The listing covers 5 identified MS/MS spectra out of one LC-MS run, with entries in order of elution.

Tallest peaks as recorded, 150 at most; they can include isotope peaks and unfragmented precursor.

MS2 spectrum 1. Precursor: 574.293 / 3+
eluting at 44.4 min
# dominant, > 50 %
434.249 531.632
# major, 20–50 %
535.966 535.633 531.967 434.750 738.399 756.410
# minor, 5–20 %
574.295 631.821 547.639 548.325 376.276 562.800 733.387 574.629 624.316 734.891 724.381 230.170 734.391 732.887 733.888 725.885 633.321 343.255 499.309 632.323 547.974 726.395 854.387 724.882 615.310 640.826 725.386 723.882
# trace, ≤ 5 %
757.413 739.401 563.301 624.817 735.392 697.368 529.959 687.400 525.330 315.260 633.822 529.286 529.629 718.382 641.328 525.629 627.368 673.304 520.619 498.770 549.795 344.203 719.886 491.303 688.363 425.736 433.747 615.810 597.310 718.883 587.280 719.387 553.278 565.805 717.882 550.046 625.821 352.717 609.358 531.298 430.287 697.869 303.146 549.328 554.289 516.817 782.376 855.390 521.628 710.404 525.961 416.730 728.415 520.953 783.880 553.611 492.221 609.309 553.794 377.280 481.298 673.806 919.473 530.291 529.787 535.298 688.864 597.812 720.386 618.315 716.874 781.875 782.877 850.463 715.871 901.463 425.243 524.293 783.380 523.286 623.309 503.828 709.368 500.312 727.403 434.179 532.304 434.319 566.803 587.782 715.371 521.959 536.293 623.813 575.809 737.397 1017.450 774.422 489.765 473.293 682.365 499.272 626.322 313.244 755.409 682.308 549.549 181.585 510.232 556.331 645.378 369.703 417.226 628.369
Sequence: (+229.16)-ISS(+79.97)QEYRGDK(+229.16) (99%)
PTMs: a TMT 6/10/11-plex tag on the N-terminus, phosphorylation on S3 and a TMT 6/10/11-plex tag on K10; Matched intensity: 43%; Bonds covered: 9 of 9; Organism: Plasmodium falciparum; Order not fixed by the main ion series: none
Fragment ions:
230.170,cleaved tag
315.260,a1
343.255,b1
344.203,y4-NH3++
352.717,y4++
376.276,y1
377.280,y1 isotope
425.243,y5-H2O++
425.736,y5-NH3++
430.287,b2
434.249,y5++
434.750,y5++ isotope
473.293,y2-H2O
489.765,y6-H2O++
491.303,y2
492.221,YRGD internal
498.770,y6++
499.272,y6++ isotope
499.309,b3-H3PO4
500.312,b3-H3PO4 isotope
531.298,y3-NH3
532.304,y3-NH3 isotope
548.325,y3
549.328,y3 isotope
553.794,y7-H2O++
554.289,y7-NH3++
562.800,y7++
563.301,y7++ isotope
574.295,precursor+++
574.629,precursor+++ isotope
587.280,b7++
587.782,b7++ isotope
597.310,y8-H3PO4++
597.812,y8-H3PO4++ isotope
624.316,b9-H3PO4++
624.817,b9-H3PO4++ isotope
627.368,b4-H3PO4
628.369,b4-H3PO4 isotope
640.826,y9-H3PO4++
641.328,y9-H3PO4++ isotope
673.304,b9++
673.806,b9++ isotope
687.400,y4-NH3
756.410,b5-H3PO4
757.413,b5-H3PO4 isotope
850.463,y5-NH3
854.387,b5
855.390,b5 isotope
919.473,b6-H3PO4
1017.450,b6

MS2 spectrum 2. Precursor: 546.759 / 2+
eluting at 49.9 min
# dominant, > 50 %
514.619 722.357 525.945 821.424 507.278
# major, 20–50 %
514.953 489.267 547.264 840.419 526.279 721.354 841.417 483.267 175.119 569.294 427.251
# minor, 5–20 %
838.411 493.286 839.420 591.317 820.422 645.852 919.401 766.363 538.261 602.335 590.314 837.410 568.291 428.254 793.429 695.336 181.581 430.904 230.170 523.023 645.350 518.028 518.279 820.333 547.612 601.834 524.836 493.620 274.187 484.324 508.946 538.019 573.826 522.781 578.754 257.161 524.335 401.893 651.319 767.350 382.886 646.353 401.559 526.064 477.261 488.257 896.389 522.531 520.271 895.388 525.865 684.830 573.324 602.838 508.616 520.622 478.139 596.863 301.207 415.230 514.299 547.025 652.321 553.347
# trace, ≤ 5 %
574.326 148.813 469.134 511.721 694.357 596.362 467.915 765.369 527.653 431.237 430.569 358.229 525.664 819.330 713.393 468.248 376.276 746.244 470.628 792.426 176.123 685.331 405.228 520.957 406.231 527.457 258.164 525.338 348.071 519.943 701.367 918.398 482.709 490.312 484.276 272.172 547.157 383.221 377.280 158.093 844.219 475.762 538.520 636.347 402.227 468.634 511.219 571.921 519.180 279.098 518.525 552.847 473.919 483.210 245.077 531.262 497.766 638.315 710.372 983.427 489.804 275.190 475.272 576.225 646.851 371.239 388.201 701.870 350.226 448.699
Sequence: (+229.16)-AGS(+79.97)YMVR (90%)
PTMs: a TMT 6/10/11-plex tag on the N-terminus and phosphorylation on S3; Matched intensity: 12%; Bonds covered: 6 of 6; Organism: Plasmodium falciparum; Order not fixed by the main ion series: none
Fragment ions:
158.093,y1-NH3
175.119,y1
176.123,y1 isotope
230.170,cleaved tag
257.161,y2-NH3
258.164,y2-NH3 isotope
274.187,y2
275.190,y2 isotope
301.207,b1
358.229,b2
388.201,y3-NH3
405.228,y3
427.251,b3-H3PO4
428.254,b3-H3PO4 isotope
497.766,precursor-H3PO4++
568.291,y4
590.314,b4-H3PO4
721.354,b5-H3PO4
819.330,b5
820.422,b6-H3PO4
918.398,b6

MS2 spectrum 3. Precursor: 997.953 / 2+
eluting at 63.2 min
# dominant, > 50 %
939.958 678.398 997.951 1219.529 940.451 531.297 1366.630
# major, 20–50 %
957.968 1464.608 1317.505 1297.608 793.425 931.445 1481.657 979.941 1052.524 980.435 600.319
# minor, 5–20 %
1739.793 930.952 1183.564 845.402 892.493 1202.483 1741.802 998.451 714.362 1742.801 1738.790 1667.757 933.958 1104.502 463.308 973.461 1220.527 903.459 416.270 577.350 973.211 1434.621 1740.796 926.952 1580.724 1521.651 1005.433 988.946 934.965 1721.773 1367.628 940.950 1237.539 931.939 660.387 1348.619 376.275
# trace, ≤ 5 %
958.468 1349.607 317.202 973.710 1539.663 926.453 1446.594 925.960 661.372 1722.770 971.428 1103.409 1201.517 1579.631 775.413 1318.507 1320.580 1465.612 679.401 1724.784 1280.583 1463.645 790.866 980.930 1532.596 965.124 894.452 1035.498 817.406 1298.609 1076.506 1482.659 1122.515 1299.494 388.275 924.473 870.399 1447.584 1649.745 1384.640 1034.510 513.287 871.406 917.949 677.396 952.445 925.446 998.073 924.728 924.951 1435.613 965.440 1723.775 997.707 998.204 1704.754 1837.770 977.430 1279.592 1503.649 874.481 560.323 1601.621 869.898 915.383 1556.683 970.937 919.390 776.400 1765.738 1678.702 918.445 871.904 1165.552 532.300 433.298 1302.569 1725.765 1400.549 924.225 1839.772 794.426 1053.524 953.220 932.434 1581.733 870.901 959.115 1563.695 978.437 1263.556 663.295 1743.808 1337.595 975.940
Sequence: (+229.16)-SVDS(+79.97)NMC(+57.02)VDTNSK(+229.16) (99%)
PTMs: a TMT 6/10/11-plex tag on the N-terminus, phosphorylation on S4, carbamidomethylation on C7 and a TMT 6/10/11-plex tag on K13; Matched intensity: 58%; Bonds covered: 12 of 12; Organism: Plasmodium falciparum; Order not fixed by the main ion series: none
Fragment ions:
317.202,b1
376.275,y1
388.275,a2
416.270,b2
463.308,y2
513.287,b3-H2O
531.297,b3
532.300,b3 isotope
560.323,y3-NH3
577.350,y3
600.319,b4-H3PO4
660.387,y4-H2O
661.372,y4-NH3
678.398,y4
679.401,y4 isotope
714.362,b5-H3PO4
775.413,y5-H2O
776.400,y5-NH3
790.866,y12-H3PO4++
793.425,y5
794.426,y5 isotope
845.402,b6-H3PO4
874.481,y6-H2O
892.493,y6
988.946,precursor-H2O++
997.951,precursor++
998.451,precursor++ isotope
1005.433,b7-H3PO4
1034.510,y7-H2O
1035.498,y7-NH3
1052.524,y7
1053.524,y7 isotope
1103.409,b7
1104.502,b8-H3PO4
1165.552,y8-H2O
1183.564,y8
1202.483,b8
1219.529,b9-H3PO4
1220.527,b9-H3PO4 isotope
1279.592,y9-H2O
1280.583,y9-NH3
1297.608,y9
1298.609,y9 isotope
1299.494,b9-H2O
1317.505,b9
1318.507,b9 isotope
1320.580,b10-H3PO4
1366.630,y10-H3PO4
1367.628,y10-H3PO4 isotope
1400.549,b10-H2O
1434.621,b11-H3PO4
1435.613,b11-H3PO4 isotope
1446.594,y10-H2O
1464.608,y10
1465.612,y10 isotope
1481.657,y11-H3PO4
1482.659,y11-H3PO4 isotope
1521.651,b12-H3PO4
1532.596,b11
1579.631,y11
1580.724,y12-H3PO4
1581.733,y12-H3PO4 isotope
1601.621,b12-H2O
1678.702,y12

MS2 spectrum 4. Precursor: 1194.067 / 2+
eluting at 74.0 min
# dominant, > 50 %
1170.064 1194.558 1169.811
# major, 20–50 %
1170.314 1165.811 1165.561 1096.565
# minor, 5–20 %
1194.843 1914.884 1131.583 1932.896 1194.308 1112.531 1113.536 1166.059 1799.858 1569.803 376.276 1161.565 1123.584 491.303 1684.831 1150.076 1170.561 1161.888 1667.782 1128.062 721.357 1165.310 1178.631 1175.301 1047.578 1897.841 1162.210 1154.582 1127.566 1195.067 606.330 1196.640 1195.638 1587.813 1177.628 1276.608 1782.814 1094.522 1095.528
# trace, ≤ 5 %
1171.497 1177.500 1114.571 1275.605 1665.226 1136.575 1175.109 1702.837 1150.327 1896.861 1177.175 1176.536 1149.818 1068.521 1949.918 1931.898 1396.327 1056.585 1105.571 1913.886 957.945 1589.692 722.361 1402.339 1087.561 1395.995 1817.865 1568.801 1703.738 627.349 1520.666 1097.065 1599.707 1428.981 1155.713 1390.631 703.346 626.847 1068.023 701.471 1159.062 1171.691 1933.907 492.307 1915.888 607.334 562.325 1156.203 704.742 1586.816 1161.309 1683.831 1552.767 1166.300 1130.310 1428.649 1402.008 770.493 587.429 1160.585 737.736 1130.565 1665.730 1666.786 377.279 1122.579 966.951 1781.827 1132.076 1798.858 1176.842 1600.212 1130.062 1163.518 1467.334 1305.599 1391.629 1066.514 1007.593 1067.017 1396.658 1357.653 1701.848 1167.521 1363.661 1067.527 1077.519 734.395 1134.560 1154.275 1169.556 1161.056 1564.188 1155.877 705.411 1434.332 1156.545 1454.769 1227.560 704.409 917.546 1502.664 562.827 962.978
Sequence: (+229.16)-K(+229.16)NS(+79.97)EYDLYDDDDK(+229.16) (90%)
PTMs: a TMT 6/10/11-plex tag on the N-terminus, a TMT 6/10/11-plex tag on K1, phosphorylation on S3 and a TMT 6/10/11-plex tag on K13; Matched intensity: 14%; Bonds covered: 9 of 12; Organism: Plasmodium falciparum; Order not fixed by the main ion series: S3-E4, L7-D9
Fragment ions:
376.276,y1
377.279,y1 isotope
491.303,y2
492.307,y2 isotope
587.429,b1
606.330,y3
607.334,y3 isotope
701.471,b2
703.346,y4-H2O
721.357,y4
722.361,y4 isotope
770.493,b3-H3PO4
1094.522,y7-H2O
1095.528,y7-H2O isotope
1112.531,y7
1113.536,y7 isotope
1160.585,b5
1177.628,b6-H3PO4
1178.631,b6-H3PO4 isotope
1227.560,y8
1275.605,b6
1276.608,b6 isotope
1390.631,y9
1391.629,y9 isotope
1568.801,b9-H3PO4
1666.786,b9
1683.831,b10-H3PO4
1798.858,b11-H3PO4
1913.886,b12-H3PO4

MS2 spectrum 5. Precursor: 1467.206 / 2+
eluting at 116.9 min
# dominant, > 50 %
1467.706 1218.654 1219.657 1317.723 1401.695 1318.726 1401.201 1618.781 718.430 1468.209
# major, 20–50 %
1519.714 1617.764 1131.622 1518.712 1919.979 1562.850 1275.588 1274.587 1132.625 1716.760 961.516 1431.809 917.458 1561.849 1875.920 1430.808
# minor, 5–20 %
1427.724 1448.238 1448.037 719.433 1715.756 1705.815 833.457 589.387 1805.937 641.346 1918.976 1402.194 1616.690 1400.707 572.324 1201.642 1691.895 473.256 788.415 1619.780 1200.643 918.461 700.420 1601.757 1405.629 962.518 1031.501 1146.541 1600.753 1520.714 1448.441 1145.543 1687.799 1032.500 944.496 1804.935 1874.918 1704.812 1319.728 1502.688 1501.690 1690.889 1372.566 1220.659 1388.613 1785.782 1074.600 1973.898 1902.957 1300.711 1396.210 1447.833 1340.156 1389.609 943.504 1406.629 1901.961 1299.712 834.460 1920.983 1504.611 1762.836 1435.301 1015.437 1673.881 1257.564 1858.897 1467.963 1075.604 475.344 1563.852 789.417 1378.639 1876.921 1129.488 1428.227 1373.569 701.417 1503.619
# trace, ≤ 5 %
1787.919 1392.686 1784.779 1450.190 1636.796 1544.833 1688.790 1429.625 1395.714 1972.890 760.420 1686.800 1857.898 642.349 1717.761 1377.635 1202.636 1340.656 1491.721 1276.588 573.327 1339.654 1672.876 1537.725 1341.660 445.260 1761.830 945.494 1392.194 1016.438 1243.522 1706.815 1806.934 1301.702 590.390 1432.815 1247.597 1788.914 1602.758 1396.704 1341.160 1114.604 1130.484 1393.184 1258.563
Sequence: (+229.16)-NEVS(+79.97)FENNEMIVSGIQDENVK(+229.16) (99%)
PTMs: a TMT 6/10/11-plex tag on the N-terminus, phosphorylation on S4 and a TMT 6/10/11-plex tag on K21; Matched intensity: 65%; Bonds covered: 16 of 20; Organism: Plasmodium falciparum; Order not fixed by the main ion series: N1-E2, S4-E6, V20-K21
Fragment ions:
445.260,a2
473.256,b2
475.344,y2
572.324,b3
573.327,b3 isotope
589.387,y3
590.390,y3 isotope
641.346,b4-H3PO4
642.349,b4-H3PO4 isotope
700.420,y4-H2O
701.417,y4-H2O isotope
718.430,y4
719.433,y4 isotope
788.415,b5-H3PO4
789.417,b5-H3PO4 isotope
833.457,y5
834.460,y5 isotope
917.458,b6-H3PO4
918.461,b6-H3PO4 isotope
943.504,y6-H2O
944.496,y6-NH3
945.494,y6-NH3 isotope
961.516,y6
962.518,y6 isotope
1015.437,b6
1016.438,b6 isotope
1031.501,b7-H3PO4
1032.500,b7-H3PO4 isotope
1074.600,y7
1075.604,y7 isotope
1114.604,y8-NH3
1129.488,b7
1130.484,b7 isotope
1131.622,y8
1132.625,y8 isotope
1145.543,b8-H3PO4
1146.541,b8-H3PO4 isotope
1200.643,y9-H2O
1201.642,y9-H2O isotope
1202.636,y9-H2O 2nd isotope
1218.654,y9
1219.657,y9 isotope
1220.659,y9 2nd isotope
1243.522,b8
1274.587,b9-H3PO4
1275.588,b9-H3PO4 isotope
1276.588,b9-H3PO4 2nd isotope
1299.712,y10-H2O
1300.711,y10-H2O isotope
1317.723,y10
1318.726,y10 isotope
1319.728,y10 2nd isotope
1372.566,b9
1373.569,b9 isotope
1405.629,b10-H3PO4
1406.629,b10-H3PO4 isotope
1430.808,y11
1431.809,y11 isotope
1432.815,y11 2nd isotope
1518.712,b11-H3PO4
1519.714,b11-H3PO4 isotope
1520.714,b11-H3PO4 2nd isotope
1544.833,y12-NH3
1561.849,y12
1562.850,y12 isotope
1563.852,y12 2nd isotope
1616.690,b11
1672.876,y13-H2O
1673.881,y13-H2O isotope
1690.889,y13
1691.895,y13 isotope
1704.812,b13-H3PO4
1705.815,b13-H3PO4 isotope
1706.815,b13-H3PO4 2nd isotope
1715.756,b12
1716.760,b12 isotope
1717.761,b12 2nd isotope
1761.830,b14-H3PO4
1762.836,b14-H3PO4 isotope
1784.779,b13-H2O
1785.782,b13-H2O isotope
1787.919,y14-NH3
1788.914,y14-NH3 isotope
1804.935,y14
1805.937,y14 isotope
1806.934,y14 2nd isotope
1874.918,b15-H3PO4
1901.961,y15-NH3
1902.957,y15-NH3 isotope
1918.976,y15
1919.979,y15 isotope
1920.983,y15 2nd isotope
1972.890,b15
1973.898,b15 isotope

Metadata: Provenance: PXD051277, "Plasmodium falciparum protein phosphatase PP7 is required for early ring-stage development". The sample originates from Plasmodium falciparum 3D7. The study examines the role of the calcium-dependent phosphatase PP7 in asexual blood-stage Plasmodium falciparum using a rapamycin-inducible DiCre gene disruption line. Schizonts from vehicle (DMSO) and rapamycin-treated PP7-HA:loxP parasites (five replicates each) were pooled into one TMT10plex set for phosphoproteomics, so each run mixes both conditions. Conditions of this sample: strain: 3D7 DiCre PP7-HA:loxP; material: schizonts (saponin-lysed parasite pellet); medium: RPMI 1640 with Albumax II in human erythrocytes; extract: SMOAC phosphopeptide enrichment, basic reversed-phase fractionation; tmt channels: vehicle (DMSO) vs rapamycin-induced PP7 disruption, 5 each; fraction: fraction 4. The proteins underwent trypsin digestion. Fragmentation was carried out by CID, with Orbitrap Eclipse as the instrument.